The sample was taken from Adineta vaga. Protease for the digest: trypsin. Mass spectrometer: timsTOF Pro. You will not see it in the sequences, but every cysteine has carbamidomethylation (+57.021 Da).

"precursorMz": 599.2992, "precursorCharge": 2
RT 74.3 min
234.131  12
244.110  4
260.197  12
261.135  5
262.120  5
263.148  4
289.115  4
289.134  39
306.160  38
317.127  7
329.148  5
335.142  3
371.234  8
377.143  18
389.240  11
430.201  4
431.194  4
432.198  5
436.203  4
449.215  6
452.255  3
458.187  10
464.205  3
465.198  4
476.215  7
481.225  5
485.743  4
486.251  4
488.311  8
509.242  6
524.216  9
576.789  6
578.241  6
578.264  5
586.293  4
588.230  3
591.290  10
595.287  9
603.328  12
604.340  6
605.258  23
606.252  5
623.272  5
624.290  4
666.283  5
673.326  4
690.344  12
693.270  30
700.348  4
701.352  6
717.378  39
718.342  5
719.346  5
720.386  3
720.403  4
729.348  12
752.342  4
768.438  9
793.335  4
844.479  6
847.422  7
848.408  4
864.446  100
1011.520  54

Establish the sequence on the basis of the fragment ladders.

Neutral precursor mass: 1196.584 Da, from m/z 599.2992 at charge 2+.

y ladder as read from the C-terminus, with water plus a proton (19.018) as the base:
y2 260.197: +241.179 = a gap (could be K + L/I, in either order)
y3 389.240: +129.043 = E
y4 488.311: +99.071 = V
y5 603.328: +115.017 = D
y6 717.378: +114.050 = N
y7 864.446: +147.068 = F
y8 1011.520: +147.074 = F
Whole peptide (MH+) minus the last y ion: 186.07 = W

That gives WFFNDVE[241.179 Da]; these steps do not settle the rest.

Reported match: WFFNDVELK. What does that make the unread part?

Gap 241.179 -> LK (241.179)
Whole peptide: calculated 1196.587 Da, measured 1196.584.

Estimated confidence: 99%
Ions assigned: y7+ = 864.446, y8+ = 1011.520, y6+ = 717.378, a2+ = 306.160, b5-NH3+ = 693.270, FND internal = 377.143, y5+ = 603.328, y2+ = 260.197, y3+ = 389.240, NDVE internal = 458.187, FFND internal = 524.216, y3-H2O+ = 371.234, y4+ = 488.311, FNDV internal = 476.215, y7-NH3+ = 847.422, b4-NH3+ = 578.241, b3+ = 481.225, FN internal = 262.120, NDV internal = 329.148, y6-NH3+ = 700.348